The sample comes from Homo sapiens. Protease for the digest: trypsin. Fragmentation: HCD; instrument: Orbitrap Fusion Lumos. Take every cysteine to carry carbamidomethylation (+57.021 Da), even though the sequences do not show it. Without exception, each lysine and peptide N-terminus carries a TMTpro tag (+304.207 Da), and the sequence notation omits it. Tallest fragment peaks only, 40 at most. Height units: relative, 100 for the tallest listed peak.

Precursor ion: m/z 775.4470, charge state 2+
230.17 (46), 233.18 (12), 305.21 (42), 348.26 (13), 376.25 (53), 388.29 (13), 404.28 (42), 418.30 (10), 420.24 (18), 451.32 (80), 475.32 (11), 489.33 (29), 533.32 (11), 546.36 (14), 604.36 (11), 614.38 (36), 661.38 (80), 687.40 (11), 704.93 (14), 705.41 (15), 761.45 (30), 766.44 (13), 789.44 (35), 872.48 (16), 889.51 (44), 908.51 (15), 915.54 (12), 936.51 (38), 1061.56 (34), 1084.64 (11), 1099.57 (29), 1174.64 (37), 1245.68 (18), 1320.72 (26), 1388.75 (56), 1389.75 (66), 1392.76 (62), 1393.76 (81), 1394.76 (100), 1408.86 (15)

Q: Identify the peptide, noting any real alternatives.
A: ALGDQFYK
Assignment confidence: firm, 99%

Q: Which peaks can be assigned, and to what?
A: {"y1": 451.32, "y2": 614.38, "y3": 761.45, "y4": 889.51, "y6": 1061.56, "y7": 1174.64, "b1": 376.25, "b2": 489.33, "b3": 546.36, "b4": 661.38, "b5": 789.44, "b6": 936.51, "b7": 1099.57, "y4-17": 872.48, "a1": 348.26, "a6": 908.51, "precursor-18^2+": 766.44, "cleaved tag": 305.21}

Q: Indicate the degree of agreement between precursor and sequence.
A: Theory gives m/z 775.4471; the error is then -0.2 ppm.

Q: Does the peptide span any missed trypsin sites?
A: Missed cleavages: none.

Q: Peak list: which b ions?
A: b1, b2, b3, b4, b5, b6 and b7.